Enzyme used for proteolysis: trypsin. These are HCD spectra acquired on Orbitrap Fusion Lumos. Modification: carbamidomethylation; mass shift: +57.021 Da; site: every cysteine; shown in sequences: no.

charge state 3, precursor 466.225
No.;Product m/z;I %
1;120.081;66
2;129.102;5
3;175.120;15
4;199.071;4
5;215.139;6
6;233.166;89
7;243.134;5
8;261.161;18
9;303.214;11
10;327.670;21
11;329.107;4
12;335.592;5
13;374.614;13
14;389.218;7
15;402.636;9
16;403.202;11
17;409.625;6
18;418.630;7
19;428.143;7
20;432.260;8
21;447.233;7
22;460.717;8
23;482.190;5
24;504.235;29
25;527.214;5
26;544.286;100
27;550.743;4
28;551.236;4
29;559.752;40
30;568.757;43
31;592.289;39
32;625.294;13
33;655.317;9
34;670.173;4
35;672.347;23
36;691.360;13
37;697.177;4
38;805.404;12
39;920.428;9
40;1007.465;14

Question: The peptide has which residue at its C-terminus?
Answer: Arginine (R)

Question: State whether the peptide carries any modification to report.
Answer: None.

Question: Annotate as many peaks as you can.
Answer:
175.120  y1 +R
303.214  y2 +K
432.260  y3 +E
592.289  y4 +C
691.360  y5 +V
805.404  y6 +N
403.202  y6++
920.428  y7 +D
460.717  y7++
1007.465  y8 +S
504.235  y8++
568.757  y9++ +E
625.294  y10++ +I
261.161  b2 +FI
559.752  y9-H2O++
233.166  a2
215.139  IE-CO internal
243.134  IE internal
120.081  immonium F

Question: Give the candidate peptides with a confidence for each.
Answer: FIESDNVCEKR
Probability correct: 0.99
Close rivals: none in contention

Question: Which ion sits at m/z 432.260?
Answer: m/z 432.260 is labelled y3, which refers to the last 3 residues (EKR), charge 1+.